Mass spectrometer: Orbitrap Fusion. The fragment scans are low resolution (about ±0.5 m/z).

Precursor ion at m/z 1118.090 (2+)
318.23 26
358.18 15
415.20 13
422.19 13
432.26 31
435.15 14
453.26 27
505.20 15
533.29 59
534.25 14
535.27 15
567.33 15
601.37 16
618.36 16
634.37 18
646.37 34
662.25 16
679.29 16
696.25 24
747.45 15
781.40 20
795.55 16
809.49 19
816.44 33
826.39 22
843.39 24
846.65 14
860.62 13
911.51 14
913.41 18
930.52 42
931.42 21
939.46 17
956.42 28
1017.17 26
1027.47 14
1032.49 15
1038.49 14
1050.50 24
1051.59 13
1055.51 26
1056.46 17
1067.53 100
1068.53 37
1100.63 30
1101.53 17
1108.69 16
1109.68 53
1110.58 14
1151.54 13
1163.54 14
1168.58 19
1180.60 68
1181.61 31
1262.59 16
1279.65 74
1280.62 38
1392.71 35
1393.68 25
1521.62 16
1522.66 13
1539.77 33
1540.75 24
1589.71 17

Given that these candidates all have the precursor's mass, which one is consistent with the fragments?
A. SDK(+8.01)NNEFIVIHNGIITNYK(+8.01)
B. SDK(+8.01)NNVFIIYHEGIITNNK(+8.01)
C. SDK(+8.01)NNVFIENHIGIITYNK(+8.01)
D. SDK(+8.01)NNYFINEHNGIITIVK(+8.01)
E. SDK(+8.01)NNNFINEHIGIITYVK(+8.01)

A, which is SDK(+8.01)NNEFIVIHNGIITNYK(+8.01). How many b and y ions does each candidate match? 21 for A, 4 for B, 12 for C, 3 for D and 6 for E.

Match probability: 99%
Fragment annotation: y2+ 318.23 | y3-NH3+ 415.20 | y3+ 432.26 | b4-H2O+ 435.15 | b4+ 453.26 | y4+ 533.29 | y4+ isotope 534.25 | b5+ 567.33 | y5+ 646.37 | b6-NH3+ 679.29 | b6+ 696.25 | b14++ 795.55 | y7+ 816.44 | b7-NH3+ 826.39 | b7+ 843.39 | y8-NH3+ 913.41 | y8+ 930.52 | y8+ isotope 931.42 | b8-NH3+ 939.46 | b8+ 956.42 | y17++ 1017.17 | a9+ 1027.47 | b9-NH3+ 1038.49 | y9-NH3+ 1050.50 | y9-NH3+ isotope 1051.59 | b9+ 1055.51 | b9+ isotope 1056.46 | y9+ 1067.53 | y9+ isotope 1068.53 | b10-NH3+ 1151.54 | b10+ 1168.58 | y10+ 1180.60 | y10+ isotope 1181.61 | y11+ 1279.65 | y11+ isotope 1280.62 | y12+ 1392.71 | y12+ isotope 1393.68 | y13+ 1539.77 | y13+ isotope 1540.75 | b14+ 1589.71